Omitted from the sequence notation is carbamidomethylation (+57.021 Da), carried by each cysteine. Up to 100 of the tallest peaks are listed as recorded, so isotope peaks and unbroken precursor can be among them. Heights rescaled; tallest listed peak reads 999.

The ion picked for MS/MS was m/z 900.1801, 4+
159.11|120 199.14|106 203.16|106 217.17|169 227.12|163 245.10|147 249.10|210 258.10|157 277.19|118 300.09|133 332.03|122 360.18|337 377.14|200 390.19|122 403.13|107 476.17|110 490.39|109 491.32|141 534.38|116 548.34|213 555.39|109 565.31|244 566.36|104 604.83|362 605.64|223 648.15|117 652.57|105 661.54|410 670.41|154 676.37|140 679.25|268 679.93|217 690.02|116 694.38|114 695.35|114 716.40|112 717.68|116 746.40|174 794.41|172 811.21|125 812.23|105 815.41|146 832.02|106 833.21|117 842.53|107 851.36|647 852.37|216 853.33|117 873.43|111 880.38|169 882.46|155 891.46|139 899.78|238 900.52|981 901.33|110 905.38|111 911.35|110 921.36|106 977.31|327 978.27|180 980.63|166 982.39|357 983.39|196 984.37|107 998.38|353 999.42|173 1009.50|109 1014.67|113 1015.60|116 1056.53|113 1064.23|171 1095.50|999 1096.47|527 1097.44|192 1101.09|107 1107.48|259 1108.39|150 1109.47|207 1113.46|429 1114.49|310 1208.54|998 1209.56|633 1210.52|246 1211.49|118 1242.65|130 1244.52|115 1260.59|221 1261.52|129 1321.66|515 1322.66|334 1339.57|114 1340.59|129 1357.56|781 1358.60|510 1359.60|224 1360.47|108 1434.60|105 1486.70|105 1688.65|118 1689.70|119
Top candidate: VMEDAHLDAILILGEAFASDEPFDFGTQSTTEK, probability 0.99
Mods: none; Chemical formula: C159H241N37O56S; Mass error: +1.2 ppm; Matched intensity: 55%; Protein match: Atypical kinase COQ8A, mitochondrial (COQ8A, Q8NI60); Location: 554-586; Measured neutral mass: 3596.691 Da; Order taken from the database: V1-E3, D4-D8, L13-G14, E15-F17, S19-D20, T27-Q28, S29-T30, T31-K33
What each peak is: a2 203.16 | y2-H2O 258.10 | a3 332.03 | b3 360.18 | y3 377.14 | y5 565.31 | y5 iso1 566.36 | b11++ 604.83 | b12++ 661.54 | y12++ 679.25 | b14++ 746.40 | y7 794.41 | y8 851.36 | y8 iso1 852.37 | y16++ 880.38 | b8 911.35 | b9 982.39 | b9 iso1 983.39 | y9 998.38 | y9 iso1 999.42 | b20++ 1056.53 | b10 1095.50 | b10 iso1 1096.47 | y10 1113.46 | y10 iso1 1114.49 | b11 1208.54 | b11 iso1 1209.56 | y11 1260.59 | y11 iso1 1261.52 | b12 1321.66 | b12 iso1 1322.66 | y12-H2O 1339.57 | y12-NH3 1340.59 | y12 1357.56 | y12 iso1 1358.60 | y13 1486.70 | y15 1688.65 | y15 iso1 1689.70

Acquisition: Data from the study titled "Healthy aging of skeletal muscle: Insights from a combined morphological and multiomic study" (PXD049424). Source organism: Homo sapiens. Sample details: material: skeletal muscle biopsy; clinical group: healthy (no neuromuscular disorder); extract: whole tissue protein lysate, tryptic digest. Protease used: trypsin. Instrument and fragmentation method: Orbitrap Fusion Lumos, HCD. The fragment scans are low resolution (about ±0.5 m/z).